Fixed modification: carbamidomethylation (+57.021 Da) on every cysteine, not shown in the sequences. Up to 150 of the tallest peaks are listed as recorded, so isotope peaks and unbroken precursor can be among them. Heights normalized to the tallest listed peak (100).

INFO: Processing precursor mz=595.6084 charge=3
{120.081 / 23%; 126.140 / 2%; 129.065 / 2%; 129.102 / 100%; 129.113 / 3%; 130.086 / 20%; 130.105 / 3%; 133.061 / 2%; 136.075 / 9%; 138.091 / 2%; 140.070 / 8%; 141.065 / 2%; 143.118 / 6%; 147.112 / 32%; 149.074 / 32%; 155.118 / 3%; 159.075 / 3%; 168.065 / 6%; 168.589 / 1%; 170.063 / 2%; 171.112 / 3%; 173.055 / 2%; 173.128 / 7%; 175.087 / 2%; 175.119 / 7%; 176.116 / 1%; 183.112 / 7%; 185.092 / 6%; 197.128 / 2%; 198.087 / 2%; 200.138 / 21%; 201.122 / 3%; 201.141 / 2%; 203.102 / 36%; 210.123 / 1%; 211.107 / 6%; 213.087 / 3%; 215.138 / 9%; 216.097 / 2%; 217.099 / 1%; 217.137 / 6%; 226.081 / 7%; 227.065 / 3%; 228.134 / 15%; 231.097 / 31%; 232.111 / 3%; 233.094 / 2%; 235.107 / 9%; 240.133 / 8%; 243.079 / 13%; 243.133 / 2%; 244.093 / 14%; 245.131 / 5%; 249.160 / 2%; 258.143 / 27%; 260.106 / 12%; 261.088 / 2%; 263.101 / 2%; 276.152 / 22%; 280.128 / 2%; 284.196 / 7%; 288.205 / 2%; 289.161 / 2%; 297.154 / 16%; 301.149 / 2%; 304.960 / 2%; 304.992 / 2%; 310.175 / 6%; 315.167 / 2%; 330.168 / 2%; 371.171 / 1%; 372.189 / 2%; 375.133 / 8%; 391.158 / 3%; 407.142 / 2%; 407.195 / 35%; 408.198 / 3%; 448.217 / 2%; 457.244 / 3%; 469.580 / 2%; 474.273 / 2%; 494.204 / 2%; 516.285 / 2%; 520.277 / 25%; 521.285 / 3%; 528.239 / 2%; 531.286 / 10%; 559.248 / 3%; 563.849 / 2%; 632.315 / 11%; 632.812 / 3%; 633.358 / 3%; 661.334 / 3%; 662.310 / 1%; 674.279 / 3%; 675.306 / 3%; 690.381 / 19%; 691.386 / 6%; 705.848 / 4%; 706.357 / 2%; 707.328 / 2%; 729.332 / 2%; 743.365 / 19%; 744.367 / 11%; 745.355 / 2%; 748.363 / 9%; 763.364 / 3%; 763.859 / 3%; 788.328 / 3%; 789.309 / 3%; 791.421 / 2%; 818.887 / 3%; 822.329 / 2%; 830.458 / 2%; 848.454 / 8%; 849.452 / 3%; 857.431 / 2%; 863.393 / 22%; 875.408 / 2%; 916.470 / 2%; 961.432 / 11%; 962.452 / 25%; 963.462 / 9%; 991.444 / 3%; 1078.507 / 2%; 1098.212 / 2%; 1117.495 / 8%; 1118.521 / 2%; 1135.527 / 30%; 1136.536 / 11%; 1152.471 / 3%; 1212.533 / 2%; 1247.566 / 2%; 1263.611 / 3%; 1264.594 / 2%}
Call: MQDFKGDDGTGLLMEK, 0.99
PTMs: none
Matched intensity: 46%
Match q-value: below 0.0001
Residues whose order the peaks leave open: M1-Q2, G9-T10
Assignments: 120.081 immonium F; 129.102 y(1)-H2O+; 130.086 y(1)-NH3+; 130.105 y(1)-H2O+ isotope; 147.112 y(1)+; 198.087 int. GTG-H2O; 216.097 int. GTG; 232.111 a(2)+; 243.079 b(2)-NH3+; 258.143 y(2)-H2O+; 260.106 b(2)+; 276.152 y(2)+; 284.196 int. GLL; 301.149 int. KGD; 375.133 b(3)+; 391.158 int. QDF; 407.195 y(3)+; 408.198 y(3)+ isotope; 448.217 int. DFKG; 520.277 y(4)+; 521.285 y(4)+ isotope; 632.315 y(12)++; 632.812 y(12)++ isotope; 633.358 y(5)+; 690.381 y(6)+; 691.386 y(6)+ isotope; 705.848 y(13)++; 763.364 y(14)++; 763.859 y(14)++ isotope; 818.887 y(15)-NH3++; 848.454 y(8)+; 849.452 y(8)+ isotope; 1078.507 y(10)+; 1135.527 y(11)+; 1136.536 y(11)+ isotope; 1152.471 b(11)+; 1263.611 y(12)+

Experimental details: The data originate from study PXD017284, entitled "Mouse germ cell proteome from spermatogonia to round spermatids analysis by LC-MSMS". Taxonomy: Mus musculus. Sample conditions: material: male germ cells; fraction: fraction 1. Protease used: trypsin. Peptides were fragmented with HCD and the spectra were recorded on Q Exactive HF.